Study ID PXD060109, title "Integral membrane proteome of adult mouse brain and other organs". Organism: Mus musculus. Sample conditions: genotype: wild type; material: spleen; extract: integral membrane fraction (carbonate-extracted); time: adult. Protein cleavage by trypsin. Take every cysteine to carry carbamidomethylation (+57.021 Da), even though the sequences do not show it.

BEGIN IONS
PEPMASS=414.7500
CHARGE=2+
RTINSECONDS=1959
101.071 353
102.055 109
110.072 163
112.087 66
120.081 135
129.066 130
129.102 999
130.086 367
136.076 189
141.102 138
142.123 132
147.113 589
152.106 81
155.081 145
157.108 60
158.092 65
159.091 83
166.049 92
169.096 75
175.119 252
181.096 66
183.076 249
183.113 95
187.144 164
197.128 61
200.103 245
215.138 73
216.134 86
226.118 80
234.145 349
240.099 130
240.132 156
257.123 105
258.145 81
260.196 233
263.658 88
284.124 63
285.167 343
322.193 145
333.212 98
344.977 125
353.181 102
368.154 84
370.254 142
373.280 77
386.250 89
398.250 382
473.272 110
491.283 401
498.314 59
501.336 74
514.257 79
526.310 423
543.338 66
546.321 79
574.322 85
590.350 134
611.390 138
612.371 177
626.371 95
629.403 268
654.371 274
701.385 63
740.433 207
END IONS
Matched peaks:
ion	m/z
y(1)+	147.113
y(2)+	260.196
y(3)+	373.280
y(4)+	501.336
y(5)+	629.403
b(2)+	200.103
y(1)-H2O+	129.102
y(1)-NH3+	130.086
y(5)-NH3+	612.371
y(6)-NH3+	740.433
b(2)-NH3+	183.076
immonium Q	101.071
Best candidate: AQQQILK (prob. 99%)
Modified residues: none
Precursor mass error: -1.3 ppm
Cleavages seen: 5 of 6
Source protein: Serpin I2 (Serpini2, Q9JK88)
Organism: Mus musculus
Stretches of unproven order: A1-Q2
Likely co-fragmented peptide: RQLQQVGTVSK [z=3] - y(2)+ 234.145, b(2)+ 285.167, y(3)+ 333.212, b(3)+ 398.250, y(5)+ 491.283, b(4)+ 526.310, y(6)+ 590.350, b(5)+ 654.371